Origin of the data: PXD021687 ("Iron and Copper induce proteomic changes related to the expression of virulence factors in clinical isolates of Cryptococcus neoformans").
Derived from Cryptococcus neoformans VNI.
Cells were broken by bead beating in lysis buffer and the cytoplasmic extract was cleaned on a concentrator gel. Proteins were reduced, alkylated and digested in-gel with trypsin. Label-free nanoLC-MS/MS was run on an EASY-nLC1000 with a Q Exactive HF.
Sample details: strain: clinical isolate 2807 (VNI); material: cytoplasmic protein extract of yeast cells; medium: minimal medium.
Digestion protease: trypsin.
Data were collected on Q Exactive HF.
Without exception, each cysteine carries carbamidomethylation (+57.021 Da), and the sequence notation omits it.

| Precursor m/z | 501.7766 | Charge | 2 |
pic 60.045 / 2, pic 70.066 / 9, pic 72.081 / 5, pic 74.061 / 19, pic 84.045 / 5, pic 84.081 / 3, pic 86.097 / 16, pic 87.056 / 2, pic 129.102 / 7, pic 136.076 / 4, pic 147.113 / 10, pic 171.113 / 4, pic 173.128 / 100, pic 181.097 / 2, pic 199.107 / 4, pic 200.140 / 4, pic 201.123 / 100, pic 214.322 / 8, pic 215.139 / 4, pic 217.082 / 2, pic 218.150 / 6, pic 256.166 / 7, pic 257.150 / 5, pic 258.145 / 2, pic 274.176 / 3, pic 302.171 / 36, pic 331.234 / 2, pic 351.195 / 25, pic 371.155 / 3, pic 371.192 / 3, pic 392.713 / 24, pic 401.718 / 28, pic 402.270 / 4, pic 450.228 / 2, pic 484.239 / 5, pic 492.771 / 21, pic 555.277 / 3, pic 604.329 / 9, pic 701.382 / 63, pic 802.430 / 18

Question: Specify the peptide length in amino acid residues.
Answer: It contains 10 residues.

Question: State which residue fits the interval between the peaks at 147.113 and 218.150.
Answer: Difference 71.037, in line with alanine (A) (residue mass 71.037).

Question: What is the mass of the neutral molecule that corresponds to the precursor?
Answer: From (m/z − 1.00728) × 2 we get 1001.539 Da.

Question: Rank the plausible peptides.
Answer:
  SLTPSDALAK (99%)

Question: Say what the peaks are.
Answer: 147.113: y1, 218.150: y2, 331.234: y3, 402.270: y4, 604.329: y6, 701.382: y7, 351.195: y7²⁺, 802.430: y8, 401.718: y8²⁺, 201.123: b2, 302.171: b3, 129.102: y1-H2O, 200.140: y2-H2O, 392.713: y8-H2O²⁺, 60.045: a1, 173.128: a2, 274.176: a3, 492.771: precursor-H2O²⁺, 171.113: internal TP-CO, 181.097: internal TP-H2O, 199.107: internal TP, 215.139: internal LT, 256.166: internal ALA, 371.155: internal PSDA, 371.192: internal DALA, 484.239: internal PSDAL, 555.277: internal PSDALA, 70.066: P immonium, 74.061: T immonium, 84.081: K-NH3 immonium, 86.097: L/I immonium

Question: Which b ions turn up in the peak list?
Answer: b2 and b3.

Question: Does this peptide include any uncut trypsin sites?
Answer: Missed cleavages: none.